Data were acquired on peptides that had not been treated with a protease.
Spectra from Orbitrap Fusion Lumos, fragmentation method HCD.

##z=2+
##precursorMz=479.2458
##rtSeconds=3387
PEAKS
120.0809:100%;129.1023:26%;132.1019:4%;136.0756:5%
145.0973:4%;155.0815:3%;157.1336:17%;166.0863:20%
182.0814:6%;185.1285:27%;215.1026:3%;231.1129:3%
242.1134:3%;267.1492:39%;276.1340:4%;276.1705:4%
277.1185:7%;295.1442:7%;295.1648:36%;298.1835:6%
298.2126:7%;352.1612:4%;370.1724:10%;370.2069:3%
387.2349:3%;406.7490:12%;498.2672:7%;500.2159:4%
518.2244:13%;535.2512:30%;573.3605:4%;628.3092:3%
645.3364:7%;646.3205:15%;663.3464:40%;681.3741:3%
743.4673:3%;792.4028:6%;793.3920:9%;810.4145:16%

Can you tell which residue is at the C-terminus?
F, phenylalanine.

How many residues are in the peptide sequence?
Residues: 8.

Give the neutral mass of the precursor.
From (m/z − 1.00728) × 2 we get 956.477 Da.

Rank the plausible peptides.
FFKPGSQF
Posterior probability: 99%

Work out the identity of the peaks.
  120.0809 immonium F
  155.0815 internal PG
  166.0863 y(1)
  242.1134 internal PGS
  267.1492 a(2)
  276.1340 y(2)-H2O
  276.1705 internal FK
  277.1185 y(2)-NH3
  295.1442 b(2)
  370.1724 internal PGSQ
  370.2069 internal KPGS
  518.2244 y(5)-NH3
  535.2512 y(5)
  645.3364 y(6)-H2O
  646.3205 y(6)-NH3
  663.3464 y(6)
  792.4028 b(7)
  793.3920 y(7)-NH3
  810.4145 y(7)

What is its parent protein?
Serine beta-lactamase-like protein LACTB, mitochondrial (LACTB, P83111), residues 314 to 321.

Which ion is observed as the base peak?
For m/z 120.0809, the assignment is immonium F: the immonium ion of phenylalanine.

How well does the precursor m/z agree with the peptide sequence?
The calculated m/z is 479.2451, so the error is +1.5 ppm.

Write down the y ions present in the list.
y1, y5, y6 and y7.